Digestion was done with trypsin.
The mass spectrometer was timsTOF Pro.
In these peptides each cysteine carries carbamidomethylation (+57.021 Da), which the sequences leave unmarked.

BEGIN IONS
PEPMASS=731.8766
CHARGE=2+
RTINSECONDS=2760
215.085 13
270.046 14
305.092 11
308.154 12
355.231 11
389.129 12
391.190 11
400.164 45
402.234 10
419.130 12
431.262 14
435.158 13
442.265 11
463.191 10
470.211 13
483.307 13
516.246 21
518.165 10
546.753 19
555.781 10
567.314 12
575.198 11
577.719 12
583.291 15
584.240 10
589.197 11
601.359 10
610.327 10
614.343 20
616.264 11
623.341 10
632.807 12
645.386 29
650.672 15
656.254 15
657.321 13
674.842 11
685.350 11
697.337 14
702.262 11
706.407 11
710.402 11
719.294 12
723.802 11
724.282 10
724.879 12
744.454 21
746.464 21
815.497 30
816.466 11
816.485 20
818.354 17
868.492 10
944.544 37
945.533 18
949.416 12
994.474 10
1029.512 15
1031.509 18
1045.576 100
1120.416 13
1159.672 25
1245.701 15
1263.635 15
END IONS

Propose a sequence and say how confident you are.
* GCSITEAVTILGNK, 0.99

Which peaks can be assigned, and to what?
[(305.092, "b3"), (400.164, "b4-H2O"), (431.262, "y4"), (614.343, "y12-H2O²⁺"), (645.386, "y6"), (719.294, "b7"), (744.454, "y7"), (815.497, "y8"), (944.544, "y9"), (1045.576, "y10"), (1245.701, "y12")]

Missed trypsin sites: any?
No.

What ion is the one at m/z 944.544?
m/z 944.544 = y9; the last 9 residues (EAVTILGNK), charge 1+.

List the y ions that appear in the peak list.
y4, y6, y7, y8, y9, y10 and y12.

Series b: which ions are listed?
b3 and b7.